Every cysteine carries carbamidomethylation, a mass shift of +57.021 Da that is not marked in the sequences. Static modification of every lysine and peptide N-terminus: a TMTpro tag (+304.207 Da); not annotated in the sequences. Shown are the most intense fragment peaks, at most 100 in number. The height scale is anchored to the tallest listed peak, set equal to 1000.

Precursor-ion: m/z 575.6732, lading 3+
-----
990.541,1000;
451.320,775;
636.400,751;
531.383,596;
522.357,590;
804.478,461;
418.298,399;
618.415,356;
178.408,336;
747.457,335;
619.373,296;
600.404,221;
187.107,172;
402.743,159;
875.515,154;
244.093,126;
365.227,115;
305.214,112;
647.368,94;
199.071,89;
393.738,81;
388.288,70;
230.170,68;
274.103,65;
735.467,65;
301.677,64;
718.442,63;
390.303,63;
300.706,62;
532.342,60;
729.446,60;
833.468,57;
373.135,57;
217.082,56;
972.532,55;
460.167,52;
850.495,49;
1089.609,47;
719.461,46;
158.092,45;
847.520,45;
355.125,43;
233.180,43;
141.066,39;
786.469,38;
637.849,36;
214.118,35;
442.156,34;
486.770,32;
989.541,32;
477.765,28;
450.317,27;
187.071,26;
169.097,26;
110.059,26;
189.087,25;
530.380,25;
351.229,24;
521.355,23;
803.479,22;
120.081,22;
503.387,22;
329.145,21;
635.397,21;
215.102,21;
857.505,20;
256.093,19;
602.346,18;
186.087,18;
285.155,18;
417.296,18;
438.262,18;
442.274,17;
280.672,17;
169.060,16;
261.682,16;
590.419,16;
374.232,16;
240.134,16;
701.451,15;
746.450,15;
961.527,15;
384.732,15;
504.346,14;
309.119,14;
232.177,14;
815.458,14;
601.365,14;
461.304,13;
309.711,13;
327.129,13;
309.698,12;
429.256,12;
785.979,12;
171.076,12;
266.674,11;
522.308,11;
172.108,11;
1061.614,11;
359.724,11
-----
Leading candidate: LLSEGADVNAK
Probability: 99%
Modifications: only the fixed ones
Molecular formula: C63[13C]14H131N15[15N]4O24
Matched intensity: 79%
Bond coverage: 10 of 10
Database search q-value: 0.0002
Taxon: Homo sapiens
Measured neutral mass: 1723.998 Da
Labelled peaks:
- 451.320: y1
- 522.357: y2
- 261.682: y2²⁺
- 636.400: y3
- 735.467: y4
- 850.495: y5
- 418.298: b1
- 531.383: b2
- 618.415: b3
- 747.457: b4
- 804.478: b5
- 875.515: b6
- 990.541: b7
- 1089.609: b8
- 504.346: y2-H2O
- 619.373: y3-NH3
- 718.442: y4-NH3
- 359.724: y4-NH3²⁺
- 833.468: y5-NH3
- 961.527: y7-NH3
- 600.404: b3-H2O
- 729.446: b4-H2O
- 786.469: b5-H2O
- 857.505: b6-H2O
- 972.532: b7-H2O
- 390.303: a1
- 503.387: a2
- 590.419: a3
- 719.461: a4
- 847.520: a6
- 1061.614: a8
- 158.092: internal NA-CO
- 169.060: internal EG-H2O
- 186.087: internal NA
- 187.071: internal EG
- 187.107: internal DV-CO
- 189.087: internal SE-CO
- 199.071: internal SE-H2O
- 214.118: internal VN
- 215.102: internal DV
- 217.082: internal SE
- 244.093: internal GAD
- 256.093: internal SEG-H2O
- 274.103: internal SEG
- 285.155: internal VNA
- 329.145: internal DVN
- 373.135: internal EGAD
- 305.214: intact tag

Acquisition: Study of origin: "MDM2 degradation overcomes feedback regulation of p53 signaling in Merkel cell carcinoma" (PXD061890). The sample comes from Homo sapiens. The sample was digested using trypsin. Recorded with HCD fragmentation (instrument: Orbitrap Fusion Lumos).